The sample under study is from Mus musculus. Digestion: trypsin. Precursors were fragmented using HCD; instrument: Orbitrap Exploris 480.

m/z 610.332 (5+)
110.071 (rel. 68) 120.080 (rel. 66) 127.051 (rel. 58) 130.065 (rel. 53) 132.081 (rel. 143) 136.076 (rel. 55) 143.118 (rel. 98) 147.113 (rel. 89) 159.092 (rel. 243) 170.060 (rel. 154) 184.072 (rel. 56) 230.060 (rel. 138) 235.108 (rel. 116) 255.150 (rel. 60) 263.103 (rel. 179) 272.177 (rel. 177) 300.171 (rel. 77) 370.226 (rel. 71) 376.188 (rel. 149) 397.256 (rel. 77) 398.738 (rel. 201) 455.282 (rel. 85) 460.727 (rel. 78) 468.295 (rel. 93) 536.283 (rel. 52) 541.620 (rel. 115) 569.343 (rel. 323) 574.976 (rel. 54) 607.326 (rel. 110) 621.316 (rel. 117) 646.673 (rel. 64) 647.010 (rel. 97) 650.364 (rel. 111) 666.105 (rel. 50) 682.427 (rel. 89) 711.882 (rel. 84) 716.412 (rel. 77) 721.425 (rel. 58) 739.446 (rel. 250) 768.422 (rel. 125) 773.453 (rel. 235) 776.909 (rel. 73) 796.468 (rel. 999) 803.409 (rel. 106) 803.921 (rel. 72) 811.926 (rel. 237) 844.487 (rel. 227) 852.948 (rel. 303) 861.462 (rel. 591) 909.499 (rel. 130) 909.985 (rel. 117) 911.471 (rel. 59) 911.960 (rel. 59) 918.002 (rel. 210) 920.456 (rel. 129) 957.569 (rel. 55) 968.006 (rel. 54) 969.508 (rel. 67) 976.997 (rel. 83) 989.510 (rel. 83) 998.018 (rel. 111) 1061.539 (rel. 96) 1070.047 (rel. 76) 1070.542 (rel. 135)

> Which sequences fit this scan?
WLLQHTEYRPQVAVICGSGLGGLTAHLK
Confidence: 99%
Not ruled out: none in contention

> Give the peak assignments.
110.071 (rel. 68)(imm. H) 120.080 (rel. 66)(?) 127.051 (rel. 58)(?) 130.065 (rel. 53)(?) 132.081 (rel. 143)(?) 136.076 (rel. 55)(imm. Y) 143.118 (rel. 98)(?) 147.113 (rel. 89)(y1) 159.092 (rel. 243)(imm. W) 170.060 (rel. 154)(?) 184.072 (rel. 56)(?) 230.060 (rel. 138)(?) 235.108 (rel. 116)(?) 255.150 (rel. 60)(?) 263.103 (rel. 179)(?) 272.177 (rel. 177)(a2) 300.171 (rel. 77)(b2) 370.226 (rel. 71)(y7++) 376.188 (rel. 149)(?) 397.256 (rel. 77)(y3) 398.738 (rel. 201)(y8++) 455.282 (rel. 85)(y9++) 460.727 (rel. 78)(?) 468.295 (rel. 93)(y4) 536.283 (rel. 52)(?) 541.620 (rel. 115)(b13+++) 569.343 (rel. 323)(y5) 574.976 (rel. 54)(?) 607.326 (rel. 110)(y13++) 621.316 (rel. 117)(?) 646.673 (rel. 64)(b16+++) 647.010 (rel. 97)(b16+++ isotope) 650.364 (rel. 111)(?) 666.105 (rel. 50)(?) 682.427 (rel. 89)(y6) 711.882 (rel. 84)(?) 716.412 (rel. 77)(?) 721.425 (rel. 58)(?) 739.446 (rel. 250)(y7) 768.422 (rel. 125)(?) 773.453 (rel. 235)(?) 776.909 (rel. 73)(?) 796.468 (rel. 999)(y8) 803.409 (rel. 106)(b13-NH3++) 803.921 (rel. 72)(?) 811.926 (rel. 237)(b13++) 844.487 (rel. 227)(?) 852.948 (rel. 303)(b14-NH3++) 861.462 (rel. 591)(b14++) 909.499 (rel. 130)(?) 909.985 (rel. 117)(?) 911.471 (rel. 59)(?) 911.960 (rel. 59)(?) 918.002 (rel. 210)(b15++) 920.456 (rel. 129)(?) 957.569 (rel. 55)(?) 968.006 (rel. 54)(?) 969.508 (rel. 67)(b16++) 976.997 (rel. 83)(?) 989.510 (rel. 83)(b17-NH3++) 998.018 (rel. 111)(b17++) 1061.539 (rel. 96)(b19-NH3++) 1070.047 (rel. 76)(b19++) 1070.542 (rel. 135)(b19++ isotope)

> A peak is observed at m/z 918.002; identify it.
Identity of m/z 918.002: b15++ - the first 15 residues (WLLQHTEYRPQVAVI), charge 2+.

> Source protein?
Purine nucleoside phosphorylase (Pnp, P23492), residues 16 to 43 (not unique: other genes encoding it, 2).

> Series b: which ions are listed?
b2, b13, b14, b15, b16, b17 and b19.

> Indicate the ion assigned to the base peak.
The peak at m/z 796.468 is the ion y8, which here means the last 8 residues (GGLTAHLK), charge 1+.